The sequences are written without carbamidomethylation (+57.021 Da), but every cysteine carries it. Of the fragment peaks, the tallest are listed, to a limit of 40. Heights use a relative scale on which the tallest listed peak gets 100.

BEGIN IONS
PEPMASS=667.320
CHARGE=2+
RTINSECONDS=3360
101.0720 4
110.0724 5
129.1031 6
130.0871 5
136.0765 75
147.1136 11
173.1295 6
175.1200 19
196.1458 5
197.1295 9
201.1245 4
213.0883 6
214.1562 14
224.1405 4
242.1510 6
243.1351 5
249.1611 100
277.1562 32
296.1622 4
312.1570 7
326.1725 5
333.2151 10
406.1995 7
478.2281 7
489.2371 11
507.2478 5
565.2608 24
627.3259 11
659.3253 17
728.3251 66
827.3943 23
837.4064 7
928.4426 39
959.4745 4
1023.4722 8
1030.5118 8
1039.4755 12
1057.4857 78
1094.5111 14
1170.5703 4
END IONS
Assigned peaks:
- y1 +R, 175.1200
- y4 +TSD, 478.2281
- y5 +S, 565.2608
- y6 +Y, 728.3251
- y7 +V, 827.3943
- y8 +T, 928.4426
- y9 +Q[Deamidated], 1057.4857
- y10 +I, 1170.5703
- b2 +YI, 277.1562
- b3 +Q[Deamidated], 406.1995
- b4 +T, 507.2478
- y9-H2O, 1039.4755
- b4-H2O, 489.2371
- a2, 249.1611
- internal-TV-CO, 173.1295
- internal-TV, 201.1245
- internal-IQ[Deamidated], 243.1351
- imm. Y, 136.0765
Peptide matches: {"YIQ[Deamidated]TVYSTSDR": 0.99}
Modified residues: deamidation on Q3 | Matched intensity: 75% | Bonds covered: 8 of 10

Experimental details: Organism of origin: Homo sapiens. Saliva proteomes were collected with cotton swabs from healthy donors at waking and after breakfast and tooth brushing. Single-run and basic reversed-phase fractionated measurements quantify human and bacterial proteins. The design supports comparing the waking state with the post-prandial state. Experimental condition: material: saliva; clinical group: healthy. Proteolysis was carried out with trypsin. Peptides were fragmented with HCD.